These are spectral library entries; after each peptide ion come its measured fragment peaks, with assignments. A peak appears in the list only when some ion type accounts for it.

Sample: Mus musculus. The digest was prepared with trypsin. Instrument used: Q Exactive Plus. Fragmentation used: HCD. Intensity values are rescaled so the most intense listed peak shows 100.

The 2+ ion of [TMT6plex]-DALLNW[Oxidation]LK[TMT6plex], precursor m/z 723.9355
picco 159.091: 4 = Imm-W
picco 228.133: 2 = LN internal
picco 230.169: 100 = tag ion
picco 317.123: 4 = NW[Oxidation] internal
picco 345.195: 50 = b1
picco 376.274: 65 = y1
picco 388.237: 20 = a2
picco 416.232: 53 = b2
picco 430.205: 4 = LNW[Oxidation] internal
picco 489.357: 18 = y2
picco 501.320: 16 = a3
picco 529.315: 59 = b3
picco 614.404: 6 = a4
picco 642.399: 35 = b4
picco 673.419: 42 = y3-H2O
picco 691.431: 7 = y3
picco 714.929: 13 = parent-H2O^2+
picco 728.446: 7 = a5
picco 756.441: 36 = b5
picco 787.461: 5 = y4-H2O
picco 788.444: 5 = y4-NH3
picco 805.472: 19 = y4
picco 918.556: 13 = y5
picco 930.520: 2 = a6
picco 958.516: 10 = b6
picco 1031.632: 4 = y6
picco 1071.597: 5 = b7
picco 1102.673: 7 = y7
Chance of being right: 90%